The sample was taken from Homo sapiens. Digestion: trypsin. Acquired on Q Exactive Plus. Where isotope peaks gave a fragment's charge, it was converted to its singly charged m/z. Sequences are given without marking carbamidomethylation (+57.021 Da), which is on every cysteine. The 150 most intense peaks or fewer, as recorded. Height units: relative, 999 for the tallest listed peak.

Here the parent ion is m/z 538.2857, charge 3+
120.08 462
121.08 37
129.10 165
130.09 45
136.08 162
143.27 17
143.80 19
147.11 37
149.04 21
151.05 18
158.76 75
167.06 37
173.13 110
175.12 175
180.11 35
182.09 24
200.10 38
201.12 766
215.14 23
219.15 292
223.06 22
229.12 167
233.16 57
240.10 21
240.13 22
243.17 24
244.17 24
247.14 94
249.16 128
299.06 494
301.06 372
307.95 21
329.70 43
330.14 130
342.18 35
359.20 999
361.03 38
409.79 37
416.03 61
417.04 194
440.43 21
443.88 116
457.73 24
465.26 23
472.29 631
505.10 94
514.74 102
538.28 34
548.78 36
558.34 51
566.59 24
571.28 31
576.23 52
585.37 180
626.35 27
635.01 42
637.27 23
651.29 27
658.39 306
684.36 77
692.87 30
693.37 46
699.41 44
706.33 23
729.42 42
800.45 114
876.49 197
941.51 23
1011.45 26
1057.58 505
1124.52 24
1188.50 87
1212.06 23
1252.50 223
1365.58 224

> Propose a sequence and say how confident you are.
DLEKWQNNLLPSR (99%)

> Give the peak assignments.
175.12 (y1+ +R); 359.20 (y3+ +PS); 180.11 (y3++); 472.29 (y4+ +L); 585.37 (y5+ +L); 699.41 (y6+ +N); 941.51 (y8+ +QN); 692.87 (y11++ +EKW); 229.12 (b2+ +DL); 457.73 (b7++); 514.74 (b8++ +N); 571.28 (b9++ +L); 342.18 (y3-NH3+); 684.36 (y11-NH3++); 1011.45 (b8-NH3+); 1124.52 (b9-NH3+); 201.12 (a2+); 538.28 (precursor+++); 693.37 (y11++ M+1)

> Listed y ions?
y1, y3, y4, y5, y6, y8 and y11.

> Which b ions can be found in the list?
b2, b7, b8 and b9.